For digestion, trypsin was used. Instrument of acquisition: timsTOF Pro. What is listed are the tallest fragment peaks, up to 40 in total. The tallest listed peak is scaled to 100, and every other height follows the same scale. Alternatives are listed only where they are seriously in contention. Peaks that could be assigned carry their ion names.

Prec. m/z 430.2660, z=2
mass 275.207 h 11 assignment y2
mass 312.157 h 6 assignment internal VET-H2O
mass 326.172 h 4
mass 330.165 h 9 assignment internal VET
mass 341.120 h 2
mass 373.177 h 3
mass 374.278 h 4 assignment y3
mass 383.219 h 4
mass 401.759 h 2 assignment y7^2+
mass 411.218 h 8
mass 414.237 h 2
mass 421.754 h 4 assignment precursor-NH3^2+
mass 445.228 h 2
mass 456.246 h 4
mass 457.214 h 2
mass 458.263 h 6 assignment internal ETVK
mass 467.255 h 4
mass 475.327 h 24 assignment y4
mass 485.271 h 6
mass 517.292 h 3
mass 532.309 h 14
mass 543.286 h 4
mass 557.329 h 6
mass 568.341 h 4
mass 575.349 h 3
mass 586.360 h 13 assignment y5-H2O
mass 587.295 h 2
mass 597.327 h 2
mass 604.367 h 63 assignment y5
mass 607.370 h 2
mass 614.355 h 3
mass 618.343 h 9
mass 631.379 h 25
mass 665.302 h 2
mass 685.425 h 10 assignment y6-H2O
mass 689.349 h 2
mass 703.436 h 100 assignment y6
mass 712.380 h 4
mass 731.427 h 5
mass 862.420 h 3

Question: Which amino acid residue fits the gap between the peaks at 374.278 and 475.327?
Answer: It works out to 101.049, which fits threonine (T) (residue mass 101.048).

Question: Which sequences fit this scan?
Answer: {"GVVETVKK": 0.99}

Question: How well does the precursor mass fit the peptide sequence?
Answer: The error is 0.0 ppm, given a calculated m/z of 430.2660.

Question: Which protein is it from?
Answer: starch synthase (BKM63_05300, A0A1J7BUA4), residues 127 to 134 (shared; other genes: 1).